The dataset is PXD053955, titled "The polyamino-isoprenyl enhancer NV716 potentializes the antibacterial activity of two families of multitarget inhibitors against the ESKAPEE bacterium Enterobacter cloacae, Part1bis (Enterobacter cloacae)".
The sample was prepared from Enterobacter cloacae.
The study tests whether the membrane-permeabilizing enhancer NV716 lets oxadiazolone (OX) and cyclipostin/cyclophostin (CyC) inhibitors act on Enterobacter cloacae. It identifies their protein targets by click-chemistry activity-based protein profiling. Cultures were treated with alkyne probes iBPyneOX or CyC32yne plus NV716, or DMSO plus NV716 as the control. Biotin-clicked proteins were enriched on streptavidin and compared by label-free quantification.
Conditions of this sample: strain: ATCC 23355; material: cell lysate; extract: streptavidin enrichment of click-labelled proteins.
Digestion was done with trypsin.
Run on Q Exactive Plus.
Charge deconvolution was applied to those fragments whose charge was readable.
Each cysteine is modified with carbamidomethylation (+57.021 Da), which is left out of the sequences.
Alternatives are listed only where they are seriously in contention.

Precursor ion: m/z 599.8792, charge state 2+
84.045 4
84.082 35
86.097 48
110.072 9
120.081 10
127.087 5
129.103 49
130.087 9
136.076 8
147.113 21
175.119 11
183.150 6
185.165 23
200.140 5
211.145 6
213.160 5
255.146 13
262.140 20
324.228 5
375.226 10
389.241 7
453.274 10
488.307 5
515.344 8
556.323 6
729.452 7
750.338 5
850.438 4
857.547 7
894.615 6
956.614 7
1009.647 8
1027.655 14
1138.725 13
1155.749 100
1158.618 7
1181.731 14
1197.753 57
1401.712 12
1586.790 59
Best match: unidentified